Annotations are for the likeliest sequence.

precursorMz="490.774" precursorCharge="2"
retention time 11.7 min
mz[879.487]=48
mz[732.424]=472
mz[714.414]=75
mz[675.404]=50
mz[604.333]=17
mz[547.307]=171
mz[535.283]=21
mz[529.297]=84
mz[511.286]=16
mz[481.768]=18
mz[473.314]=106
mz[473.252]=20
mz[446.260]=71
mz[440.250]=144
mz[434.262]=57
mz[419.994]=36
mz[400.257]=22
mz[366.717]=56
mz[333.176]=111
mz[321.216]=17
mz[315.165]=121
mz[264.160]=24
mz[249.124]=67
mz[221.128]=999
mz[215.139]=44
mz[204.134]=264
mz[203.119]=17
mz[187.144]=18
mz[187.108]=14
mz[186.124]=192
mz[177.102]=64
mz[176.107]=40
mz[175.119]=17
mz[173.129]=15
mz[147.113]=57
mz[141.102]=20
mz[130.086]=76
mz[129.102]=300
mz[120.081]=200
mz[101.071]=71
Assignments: y1 = 147.113 | y2 = 204.134 | y3 = 333.176 | y4 = 446.260 | y5 = 547.307 | y6 = 675.404 | y7 = 732.424 | y7^2 = 366.717 | y8 = 879.487 | y8^2 = 440.250 | b2 = 249.124 | b5 = 535.283 | y1-H2O = 129.102 | y1-NH3 = 130.086 | y2-H2O = 186.124 | y2-NH3 = 187.108 | y3-H2O = 315.165 | y5-H2O = 529.297 | y7-H2O = 714.414 | a2 = 221.128 | precursor-H2O^2 = 481.768 | int(TI-CO) = 187.144 | int(TI) = 215.139 | int(GKTI) = 400.257 | Imm-F = 120.081
Putative IDs:
- TFGKTIEGK 99%
PTMs: none | Theoretical neutral mass: 979.5338 Da | Share of listed intensity explained: 87% | Precursor neutral mass: 979.533 Da

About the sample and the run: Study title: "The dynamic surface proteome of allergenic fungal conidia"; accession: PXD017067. Digestion was done with trypsin. Note that the instrument was Q Exactive.